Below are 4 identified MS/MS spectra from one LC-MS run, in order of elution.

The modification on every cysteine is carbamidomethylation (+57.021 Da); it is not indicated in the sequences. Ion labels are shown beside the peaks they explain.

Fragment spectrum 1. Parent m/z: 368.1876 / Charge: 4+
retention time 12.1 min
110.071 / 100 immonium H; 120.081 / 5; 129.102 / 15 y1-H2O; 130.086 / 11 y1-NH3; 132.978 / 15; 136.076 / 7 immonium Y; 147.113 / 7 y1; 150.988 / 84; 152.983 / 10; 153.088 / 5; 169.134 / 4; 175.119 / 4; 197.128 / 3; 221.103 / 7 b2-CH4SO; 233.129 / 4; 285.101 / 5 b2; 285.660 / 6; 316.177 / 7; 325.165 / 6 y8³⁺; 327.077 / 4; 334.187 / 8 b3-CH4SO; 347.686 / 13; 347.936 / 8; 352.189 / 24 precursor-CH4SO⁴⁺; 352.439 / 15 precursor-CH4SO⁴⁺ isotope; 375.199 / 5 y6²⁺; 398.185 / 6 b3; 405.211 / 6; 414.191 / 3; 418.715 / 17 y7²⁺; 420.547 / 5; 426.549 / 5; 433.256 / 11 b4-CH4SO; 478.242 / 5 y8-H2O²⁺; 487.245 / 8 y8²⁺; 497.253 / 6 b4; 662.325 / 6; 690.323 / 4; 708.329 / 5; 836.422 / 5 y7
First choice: HM(+15.99)LVHSGERPYK [99%]

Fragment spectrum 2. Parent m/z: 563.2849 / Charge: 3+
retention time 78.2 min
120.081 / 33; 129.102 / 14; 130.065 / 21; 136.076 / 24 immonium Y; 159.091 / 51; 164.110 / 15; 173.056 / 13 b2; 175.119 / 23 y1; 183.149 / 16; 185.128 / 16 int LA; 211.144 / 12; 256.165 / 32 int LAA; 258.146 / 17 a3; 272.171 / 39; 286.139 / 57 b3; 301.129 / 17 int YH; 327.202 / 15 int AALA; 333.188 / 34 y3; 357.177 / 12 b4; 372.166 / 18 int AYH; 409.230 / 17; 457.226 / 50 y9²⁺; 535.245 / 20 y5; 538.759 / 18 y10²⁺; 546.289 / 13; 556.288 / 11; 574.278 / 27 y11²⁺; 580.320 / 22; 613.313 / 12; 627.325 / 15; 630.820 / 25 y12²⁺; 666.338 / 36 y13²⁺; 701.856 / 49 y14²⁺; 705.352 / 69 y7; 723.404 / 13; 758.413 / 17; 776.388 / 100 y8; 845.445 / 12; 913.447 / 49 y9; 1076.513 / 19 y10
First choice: DGLAALAYHAGLSDSAR [99%]

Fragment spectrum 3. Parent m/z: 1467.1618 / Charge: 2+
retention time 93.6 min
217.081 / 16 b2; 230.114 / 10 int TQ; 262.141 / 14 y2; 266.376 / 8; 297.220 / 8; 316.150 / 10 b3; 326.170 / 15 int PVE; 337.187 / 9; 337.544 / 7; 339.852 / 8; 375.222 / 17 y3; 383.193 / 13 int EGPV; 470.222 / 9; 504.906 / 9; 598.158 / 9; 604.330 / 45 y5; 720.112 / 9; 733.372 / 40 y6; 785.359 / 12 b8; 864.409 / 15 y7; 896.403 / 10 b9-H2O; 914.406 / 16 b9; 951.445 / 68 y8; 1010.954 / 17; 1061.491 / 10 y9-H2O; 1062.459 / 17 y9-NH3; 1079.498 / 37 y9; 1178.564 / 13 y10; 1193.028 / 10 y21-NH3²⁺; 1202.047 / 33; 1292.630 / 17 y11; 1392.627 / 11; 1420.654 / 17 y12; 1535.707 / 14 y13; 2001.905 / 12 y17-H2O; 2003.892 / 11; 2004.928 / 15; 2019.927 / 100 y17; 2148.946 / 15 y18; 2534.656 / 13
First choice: SEVSEGPVEPSNWDQNVQSMETQIDK [99%]

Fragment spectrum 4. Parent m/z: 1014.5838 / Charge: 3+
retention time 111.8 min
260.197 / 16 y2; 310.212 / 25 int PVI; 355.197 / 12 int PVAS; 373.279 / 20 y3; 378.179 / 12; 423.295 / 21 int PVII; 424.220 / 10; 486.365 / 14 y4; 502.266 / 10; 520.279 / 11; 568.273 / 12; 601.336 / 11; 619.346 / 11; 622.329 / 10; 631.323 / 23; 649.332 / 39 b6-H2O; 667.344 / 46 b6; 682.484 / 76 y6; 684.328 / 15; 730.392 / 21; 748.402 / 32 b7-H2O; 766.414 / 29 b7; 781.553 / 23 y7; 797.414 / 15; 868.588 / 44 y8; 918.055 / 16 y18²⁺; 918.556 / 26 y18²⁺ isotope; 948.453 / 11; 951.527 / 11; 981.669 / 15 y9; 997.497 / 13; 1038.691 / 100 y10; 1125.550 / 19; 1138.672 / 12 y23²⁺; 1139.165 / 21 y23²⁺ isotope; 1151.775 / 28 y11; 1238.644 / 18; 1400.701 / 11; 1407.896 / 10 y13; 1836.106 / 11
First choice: VFFTTAVPVASSPGSSVQQIGLSVPVIIIK [90%]

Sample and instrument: organism=Homo sapiens. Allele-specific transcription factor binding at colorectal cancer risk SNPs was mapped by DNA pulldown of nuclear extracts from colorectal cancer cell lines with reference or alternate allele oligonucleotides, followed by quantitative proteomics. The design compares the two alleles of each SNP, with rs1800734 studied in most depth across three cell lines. Recorded for this sample: strain: SNU175. Protein cleavage by trypsin. The method of fragmentation was HCD.